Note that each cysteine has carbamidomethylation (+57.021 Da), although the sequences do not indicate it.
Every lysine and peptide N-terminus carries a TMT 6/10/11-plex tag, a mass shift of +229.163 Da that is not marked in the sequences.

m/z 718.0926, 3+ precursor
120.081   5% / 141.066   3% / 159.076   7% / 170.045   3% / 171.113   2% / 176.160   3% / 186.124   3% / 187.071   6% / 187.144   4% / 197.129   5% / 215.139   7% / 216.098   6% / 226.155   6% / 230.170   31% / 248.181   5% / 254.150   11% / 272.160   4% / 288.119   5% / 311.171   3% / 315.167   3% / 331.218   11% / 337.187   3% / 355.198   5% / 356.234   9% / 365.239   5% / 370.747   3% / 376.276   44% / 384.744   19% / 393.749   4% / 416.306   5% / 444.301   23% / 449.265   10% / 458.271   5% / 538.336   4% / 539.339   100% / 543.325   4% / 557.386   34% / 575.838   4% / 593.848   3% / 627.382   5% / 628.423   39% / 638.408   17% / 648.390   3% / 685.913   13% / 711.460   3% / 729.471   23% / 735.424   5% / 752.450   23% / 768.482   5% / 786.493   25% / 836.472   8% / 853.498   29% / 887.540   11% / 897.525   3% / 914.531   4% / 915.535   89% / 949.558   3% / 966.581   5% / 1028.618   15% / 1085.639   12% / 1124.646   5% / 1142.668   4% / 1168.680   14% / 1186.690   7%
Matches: {"TILATGELGTLTNVYK": "99%"}
Modifications: only the fixed ones | Monoisotopic mass: 2151.2557 Da | Intensity explained: 83% | Bonds covered: 15 of 15 | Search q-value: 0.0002 | From protein: Deoxyribose-phosphate aldolase (DERA, Q9Y315) | Stretches of unproven order: none
Assigned peaks: 141.066 is int. TG-H2O | 159.076 is int. TG | 171.113 is int. LG | 187.071 is int. GE | 187.144 is int. TL-CO | 197.129 is int. TL-H2O | 215.139 is int. TL | 216.098 is int. TN | 230.170 is tag ion | 254.150 is int. LGT-H2O | 272.160 is int. LGT | 288.119 is int. TGE | 315.167 is int. TNV | 331.218 is b1 | 376.276 is y1 | 416.306 is a2 | 444.301 is b2 | 539.339 is y2 | 557.386 is b3 | 628.423 is b4 | 638.408 is y3 | 711.460 is b5-H2O | 729.471 is b5 | 735.424 is y4-NH3 | 752.450 is y4 | 768.482 is b6-H2O | 786.493 is b6 | 836.472 is y5-NH3 | 853.498 is y5 | 887.540 is a7 | 897.525 is b7-H2O | 915.535 is b7 | 949.558 is y6-NH3 | 966.581 is y6 | 1028.618 is b8 | 1085.639 is b9 | 1124.646 is y8 | 1168.680 is b10-H2O | 1186.690 is b10

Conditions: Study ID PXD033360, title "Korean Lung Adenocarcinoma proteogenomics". Sample organism: Homo sapiens. Conditions of this sample: material: lung tissue; clinical group: never-smoker lung adenocarcinoma without EGFR or ALK alteration; extract: tryptic peptides, high-pH reversed-phase fraction, global proteome; fraction: 19. Proteolysis was carried out with trypsin. Peptides were fragmented with HCD and the spectra were recorded on Q Exactive.